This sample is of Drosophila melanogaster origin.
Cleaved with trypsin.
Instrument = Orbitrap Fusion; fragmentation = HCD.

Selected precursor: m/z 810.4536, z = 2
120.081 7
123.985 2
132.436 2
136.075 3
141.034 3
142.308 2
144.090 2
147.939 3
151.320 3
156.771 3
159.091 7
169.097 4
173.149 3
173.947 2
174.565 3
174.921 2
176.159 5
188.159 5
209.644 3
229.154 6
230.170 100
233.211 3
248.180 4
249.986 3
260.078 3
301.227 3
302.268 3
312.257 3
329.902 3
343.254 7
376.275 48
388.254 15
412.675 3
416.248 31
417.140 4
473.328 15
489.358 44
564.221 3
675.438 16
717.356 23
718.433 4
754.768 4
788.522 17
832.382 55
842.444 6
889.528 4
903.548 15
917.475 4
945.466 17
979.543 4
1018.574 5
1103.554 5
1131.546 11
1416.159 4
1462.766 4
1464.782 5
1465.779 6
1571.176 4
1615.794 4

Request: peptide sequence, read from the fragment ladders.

The 2+ precursor ion, m/z 810.4536, has neutral mass 1618.893 Da.

y ions: C-terminus first, starting mass water plus a proton (19.018):
y1 376.275: +357.257 = K(+229.16)
y2 489.358: +113.083 = L/I
y3 675.438: +186.080 = W
y4 788.522: +113.084 = L/I
y5 903.548: +115.026 = D
y6 1018.574: +115.026 = D
MH+ exceeds the last y ion by 601.33, corresponding to perhaps W + W, after taking off the terminal +229.16

b series, read from the N-terminus, beginning at a proton (1.007):
b1 416.248: +415.241 = W with the terminal +229.16
b3 717.356: +301.108 = a mass that would fit D + W
b4 832.382: +115.026 = D
b5 945.466: +113.084 = L/I
b6 1131.546: +186.080 = W
From the end of the b ladder to the whole peptide (MH+, less water): 470.34 = a mass that would fit K(+229.16) + L/I

Across the two ladders, b 416.248 to the complement of y 1018.574: 186.09 = W

The peptide [+229.1629]-WWDDLWLK[+229.1629] is the match, with a theoretical mass of 1618.891 Da. Telling L from I takes more than these masses.

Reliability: 0.99
Matched peaks: 376.275 y1; 489.358 y2; 675.438 y3; 788.522 y4; 903.548 y5; 1018.574 y6; 416.248 b1; 717.356 b3; 832.382 b4; 945.466 b5; 1131.546 b6; 388.254 a1; 917.475 a5; 1103.554 a6; 417.140 int. WDD; 159.091 immonium W; 230.170 intact tag